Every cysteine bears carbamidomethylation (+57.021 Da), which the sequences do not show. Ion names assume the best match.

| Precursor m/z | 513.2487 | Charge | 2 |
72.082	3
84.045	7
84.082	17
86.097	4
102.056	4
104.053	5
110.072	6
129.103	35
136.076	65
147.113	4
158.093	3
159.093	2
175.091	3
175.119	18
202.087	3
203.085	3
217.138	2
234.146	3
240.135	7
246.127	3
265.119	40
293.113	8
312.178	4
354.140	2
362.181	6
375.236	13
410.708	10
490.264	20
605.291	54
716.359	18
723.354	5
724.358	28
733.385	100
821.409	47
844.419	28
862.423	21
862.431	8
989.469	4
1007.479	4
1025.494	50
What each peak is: y1 at 175.12, y3 at 375.24, y4 at 490.26, y5 at 605.29, y6 at 733.39, y7 at 862.42, b2 at 293.11, y1-NH3 at 158.09, y6-NH3 at 716.36, y7-H2O at 844.42, a2 at 265.12, p at 1025.49, imm(E-H2O) at 84.05, imm(K-NH3) at 84.08, imm(L/I) at 86.10, imm(E) at 102.06, imm(Y) at 136.08
Peptide: YEKDDSIR
Confidence in the match: 99%
Lower-ranked matches: none
Calculated monoisotopic mass: 1024.4825 Da; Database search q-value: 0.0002; Neutral mass: 1024.483 Da; Residues the ladder does not order: S6-I7

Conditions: Biological source: Enterobacter cloacae. Sample conditions: strain: ATCC 23355; material: cell lysate; extract: streptavidin enrichment of click-labelled proteins. The proteins underwent trypsin digestion. Acquisition was done on Q Exactive Plus. The peak lists were processed by MaxQuant, which moves fragments of known charge to their 1+ m/z.